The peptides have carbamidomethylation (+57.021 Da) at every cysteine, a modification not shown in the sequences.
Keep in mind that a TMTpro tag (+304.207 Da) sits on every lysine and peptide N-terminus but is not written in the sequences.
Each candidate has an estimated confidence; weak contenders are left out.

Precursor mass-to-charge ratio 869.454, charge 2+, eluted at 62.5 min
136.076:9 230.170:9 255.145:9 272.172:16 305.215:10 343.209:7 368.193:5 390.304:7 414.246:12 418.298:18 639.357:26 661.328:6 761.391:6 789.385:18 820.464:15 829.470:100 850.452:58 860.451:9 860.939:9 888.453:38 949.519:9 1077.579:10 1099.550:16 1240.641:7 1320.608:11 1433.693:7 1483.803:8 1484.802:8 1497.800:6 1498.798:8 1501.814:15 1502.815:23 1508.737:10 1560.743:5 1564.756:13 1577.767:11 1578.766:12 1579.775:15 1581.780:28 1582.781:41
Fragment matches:
mz,ion
850.452,y8
888.453,b4
639.357,y6
789.385,b3
418.298,b1
272.172,y2
1099.550,b6
820.464,p-98(2+)
414.246,y4
1320.608,y11
305.215,tag ion
1077.579,y10
860.451,p-18(2+)
860.939,p-17(2+)
136.076,Y immonium
949.519,y9
255.145,y2-17
390.304,a1
343.209,y3
761.391,a3
661.328,b2
368.193,internal PQAA
First choice: LY[Phospho]QVPNPQAAPR [confident]
Modified residues: phosphorylation on Y2; Calculated mass: 1736.8936 Da; Bonds covered: 8 of 11; Protein's organism: Homo sapiens; Order not fixed by the main ion series: P5-N6, P7-Q8, P11-R12

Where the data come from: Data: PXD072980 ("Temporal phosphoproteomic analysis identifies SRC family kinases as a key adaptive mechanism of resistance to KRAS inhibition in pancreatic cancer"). The sample analysed here came from Homo sapiens. Conditions of this sample: material: pancreatic cancer cells. Cleaved with trypsin. The measurements used Orbitrap Exploris 480 as the mass spectrometer and HCD for fragmentation.